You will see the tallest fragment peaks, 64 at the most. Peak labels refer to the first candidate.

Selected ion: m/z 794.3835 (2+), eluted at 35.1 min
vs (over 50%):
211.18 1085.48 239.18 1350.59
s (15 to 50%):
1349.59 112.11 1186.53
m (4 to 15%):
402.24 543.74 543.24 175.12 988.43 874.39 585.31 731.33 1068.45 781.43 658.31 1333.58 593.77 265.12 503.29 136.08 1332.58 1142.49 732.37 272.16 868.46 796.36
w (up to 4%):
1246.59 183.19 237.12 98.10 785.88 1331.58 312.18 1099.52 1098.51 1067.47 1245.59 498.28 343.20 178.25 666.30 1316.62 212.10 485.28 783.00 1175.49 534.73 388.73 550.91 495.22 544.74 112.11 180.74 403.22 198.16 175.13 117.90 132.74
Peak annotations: a2 = 211.18, y9 = 1085.48, b2 = 239.18, y11 isotope = 1350.59, y11 = 1349.59, y10 = 1186.53, b3 = 402.24, y9^2+ isotope = 543.74, y9^2+ = 543.24, y1 = 175.12, y8 = 988.43, y7 = 874.39, y9-17 = 1068.45, y5 = 658.31, y11-17 isotope = 1333.58, y10^2+ = 593.77, YT internal = 265.12, b4 = 503.29, Imm-Y = 136.08, y11-17 = 1332.58, YT-28 internal = 237.12, a1 = 98.10, y11-18 = 1331.58, y2 = 312.18, y9-18 = 1067.47, y4 = 498.28, y11-18^2+ = 666.30, PN internal = 212.10, b4-18 = 485.28, y9-17^2+ = 534.73
Best candidate: [Delta:H(2)C(2)]-VIYTPNSEC[Carbamidomethyl]SVHR - more likely than not, 75%
Observed mass: 1586.752 Da

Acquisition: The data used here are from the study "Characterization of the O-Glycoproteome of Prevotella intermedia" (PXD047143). Taxon: Prevotella intermedia ATCC 25611 = DSM 20706. Sample details: strain: ATCC 25611. Peptides were produced with trypsin as the protease. Which instrument? Orbitrap Fusion Lumos.